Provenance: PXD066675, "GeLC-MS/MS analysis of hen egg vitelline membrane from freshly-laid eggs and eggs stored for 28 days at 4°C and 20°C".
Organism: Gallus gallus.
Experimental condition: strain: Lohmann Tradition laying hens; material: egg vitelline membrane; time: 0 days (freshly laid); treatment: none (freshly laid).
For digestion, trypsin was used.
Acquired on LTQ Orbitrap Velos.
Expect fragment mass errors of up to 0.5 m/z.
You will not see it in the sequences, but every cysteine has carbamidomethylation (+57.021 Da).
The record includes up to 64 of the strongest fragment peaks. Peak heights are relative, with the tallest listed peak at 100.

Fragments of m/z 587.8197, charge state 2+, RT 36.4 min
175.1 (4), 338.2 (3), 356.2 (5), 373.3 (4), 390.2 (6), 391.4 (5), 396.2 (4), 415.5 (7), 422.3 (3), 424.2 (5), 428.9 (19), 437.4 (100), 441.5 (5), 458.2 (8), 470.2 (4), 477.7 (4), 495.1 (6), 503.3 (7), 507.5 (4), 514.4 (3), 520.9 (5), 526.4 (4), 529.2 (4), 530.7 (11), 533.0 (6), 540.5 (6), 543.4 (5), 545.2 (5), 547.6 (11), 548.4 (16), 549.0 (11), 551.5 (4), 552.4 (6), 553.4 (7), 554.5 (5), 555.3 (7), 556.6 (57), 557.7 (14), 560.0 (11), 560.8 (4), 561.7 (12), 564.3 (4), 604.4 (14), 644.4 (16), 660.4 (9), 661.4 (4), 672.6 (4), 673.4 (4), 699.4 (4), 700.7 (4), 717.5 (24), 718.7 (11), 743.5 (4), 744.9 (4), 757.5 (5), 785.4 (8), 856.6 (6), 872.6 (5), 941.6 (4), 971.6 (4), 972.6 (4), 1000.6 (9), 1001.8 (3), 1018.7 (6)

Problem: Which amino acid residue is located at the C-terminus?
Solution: The residue is arginine (R).

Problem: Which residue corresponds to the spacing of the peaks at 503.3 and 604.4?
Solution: It works out to 101.1, which fits threonine (T) (residue mass 101.0).

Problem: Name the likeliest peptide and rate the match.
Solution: WDRLTLSQR, high, 99%

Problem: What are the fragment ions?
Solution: 175.1: y(1), 373.3: y(3)-NH3, 390.2: y(3), 437.4: y(7)++, 458.2: b(3), 503.3: y(4), 543.4: a(4), 553.4: b(4)-H2O, 604.4: y(5), 644.4: a(5), 699.4: y(6)-H2O, 717.5: y(6), 718.7: y(6) isotope, 757.5: a(6), 785.4: b(6), 856.6: y(7)-NH3, 872.6: b(7), 971.6: y(8)-NH3, 972.6: a(8), 1000.6: b(8), 1001.8: b(8) isotope

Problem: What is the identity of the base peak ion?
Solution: The signal at m/z 437.4 corresponds to y(7)++, namely the last 7 residues (RLTLSQR), charge 2+.

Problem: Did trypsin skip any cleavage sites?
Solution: After R3; 1 in total.

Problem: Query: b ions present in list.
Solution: b3, b6, b7 and b8.